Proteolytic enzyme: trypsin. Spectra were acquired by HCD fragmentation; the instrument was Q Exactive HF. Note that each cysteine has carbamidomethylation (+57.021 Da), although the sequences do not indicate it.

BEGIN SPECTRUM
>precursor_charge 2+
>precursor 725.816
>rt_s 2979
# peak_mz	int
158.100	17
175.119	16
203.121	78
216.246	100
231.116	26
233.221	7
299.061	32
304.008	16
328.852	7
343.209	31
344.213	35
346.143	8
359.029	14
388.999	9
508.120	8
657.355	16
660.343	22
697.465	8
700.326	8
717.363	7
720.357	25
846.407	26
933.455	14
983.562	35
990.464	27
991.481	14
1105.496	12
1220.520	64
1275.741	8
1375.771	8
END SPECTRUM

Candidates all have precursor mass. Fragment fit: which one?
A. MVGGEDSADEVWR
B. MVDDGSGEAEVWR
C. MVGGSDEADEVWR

The answer is B. Matched b and y ions per candidate: 3 for A, 9 for B and 3 for C.

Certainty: 99%
Peak assignments: 203.121 -> a_2, 1220.520 -> y_11, 990.464 -> y_9, 846.407 -> y_7, 231.116 -> b_2, 660.343 -> y_5, 175.119 -> y_1, 933.455 -> y_8, 1105.496 -> y_10, 346.143 -> b_3